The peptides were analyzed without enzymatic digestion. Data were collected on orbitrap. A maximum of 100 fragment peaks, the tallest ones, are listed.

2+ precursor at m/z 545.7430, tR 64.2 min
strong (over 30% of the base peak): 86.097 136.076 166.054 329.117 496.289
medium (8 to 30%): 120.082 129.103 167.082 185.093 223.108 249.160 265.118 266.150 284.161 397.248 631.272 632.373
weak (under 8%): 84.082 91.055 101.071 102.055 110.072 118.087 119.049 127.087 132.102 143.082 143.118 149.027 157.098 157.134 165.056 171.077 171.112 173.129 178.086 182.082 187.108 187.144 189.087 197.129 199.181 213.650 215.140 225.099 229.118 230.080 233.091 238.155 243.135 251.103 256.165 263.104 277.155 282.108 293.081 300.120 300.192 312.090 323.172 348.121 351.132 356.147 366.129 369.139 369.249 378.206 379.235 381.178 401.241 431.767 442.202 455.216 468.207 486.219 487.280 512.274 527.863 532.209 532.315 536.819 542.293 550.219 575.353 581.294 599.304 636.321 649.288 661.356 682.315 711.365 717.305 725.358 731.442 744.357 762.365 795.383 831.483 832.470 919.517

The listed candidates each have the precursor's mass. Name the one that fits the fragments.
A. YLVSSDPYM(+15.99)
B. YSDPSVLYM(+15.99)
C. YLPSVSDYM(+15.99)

YSDPSVLYM(+15.99) (B). Count the b and y ions that match: 4 for A, 9 for B and 4 for C.

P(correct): 0.99
Fragment matches: 166.054 = y1, 329.117 = y2, 442.202 = y3, 725.358 = y6, 251.103 = b2, 366.129 = b3, 550.219 = b5, 649.288 = b6, 762.365 = b7, 102.055 = y1-CH4SO, 265.118 = y2-CH4SO, 378.206 = y3-CH4SO, 661.356 = y6-CH4SO, 233.091 = b2-H2O, 348.121 = b3-H2O, 532.209 = b5-H2O, 631.272 = b6-H2O, 744.357 = b7-H2O, 223.108 = a2, 157.098 = internal-PS-CO, 167.082 = internal-PS-H2O, 185.093 = internal-PS, 187.108 = internal-SV, 249.160 = internal-LY-CO, 266.150 = internal-PSV-H2O, 277.155 = internal-LY, 282.108 = internal-SDP-H2O, 284.161 = internal-PSV, 300.120 = internal-SDP, 300.192 = internal-SVL, 397.248 = internal-PSVL, 86.097 = immonium L/I, 136.076 = immonium Y